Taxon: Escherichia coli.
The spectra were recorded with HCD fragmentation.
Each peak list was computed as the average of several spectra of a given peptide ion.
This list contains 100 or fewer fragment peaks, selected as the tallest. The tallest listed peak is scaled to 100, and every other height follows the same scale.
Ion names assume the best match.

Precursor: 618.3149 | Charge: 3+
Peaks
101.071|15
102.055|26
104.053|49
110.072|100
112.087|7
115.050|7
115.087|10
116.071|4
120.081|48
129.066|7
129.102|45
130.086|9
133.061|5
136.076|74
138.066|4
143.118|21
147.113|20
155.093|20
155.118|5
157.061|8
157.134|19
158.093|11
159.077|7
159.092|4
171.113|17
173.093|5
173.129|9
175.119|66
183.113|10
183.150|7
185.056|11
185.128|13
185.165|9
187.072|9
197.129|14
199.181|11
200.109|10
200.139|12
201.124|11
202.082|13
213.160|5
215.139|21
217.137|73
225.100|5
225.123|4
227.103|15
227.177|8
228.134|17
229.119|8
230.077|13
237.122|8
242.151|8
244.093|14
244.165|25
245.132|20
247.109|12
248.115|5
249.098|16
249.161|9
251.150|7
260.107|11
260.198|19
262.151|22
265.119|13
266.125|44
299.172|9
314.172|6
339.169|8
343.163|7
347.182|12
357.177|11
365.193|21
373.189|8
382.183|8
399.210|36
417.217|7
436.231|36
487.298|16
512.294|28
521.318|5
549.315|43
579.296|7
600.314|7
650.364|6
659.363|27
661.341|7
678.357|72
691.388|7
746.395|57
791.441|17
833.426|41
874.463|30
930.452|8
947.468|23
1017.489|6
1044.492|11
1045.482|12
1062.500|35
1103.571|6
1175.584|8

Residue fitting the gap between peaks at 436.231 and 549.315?
Here the gap is 113.084, a match for leucine or isoleucine (L/I) with its residue mass of 113.084.

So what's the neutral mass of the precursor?
1851.923 Da; that is (m/z − 1.00728) times 3.

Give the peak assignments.
175.119,y1
262.151,y2
399.210,y3
200.109,y3^2
512.294,y4
659.363,y5
746.395,y6
833.426,y7
417.217,y7^2
947.468,y8
1062.500,y9
1175.584,y10
266.125,b2
365.193,b3
436.231,b4
549.315,b5
678.357,b6
791.441,b7
158.093,y1-17
382.183,y3-17
930.452,y8-17
1044.492,y9-18
248.115,b2-18
249.098,b2-17
347.182,b3-18
521.318,a5
650.364,a6
143.118,VA-28 internal
157.134,AL-28 internal
171.113,VA internal
185.128,AL internal
200.139,QV-28 internal
201.124,IN(+0.98)-28 internal
202.082,NS internal
225.100,HS internal
228.134,QV internal
229.119,IN(+0.98) internal
230.077,N(+0.98)N internal
251.150,LH internal
299.172,QVA internal
314.172,ALE internal
343.163,IN(+0.98)N internal
101.071,imm(Q)
102.055,imm(E)
110.072,imm(H)
112.087,imm(R-17)
120.081,imm(F)
1045.482,y9-18 iso1

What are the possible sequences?
HQVALEIN(+0.98)NSSFLHSR
Probability: 95%
Competing matches: HQVALEINN(+0.98)SSFLHSR [5%]
Too few site-determining ions to place the modification firmly.

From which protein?
Probable phosphatase YcdX (ycdX, P75914), residues 151 to 166.

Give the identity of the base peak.
Peak at m/z 110.072, assigned imm(H): the immonium ion of histidine.

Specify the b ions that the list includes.
b2, b3, b4, b5, b6 and b7.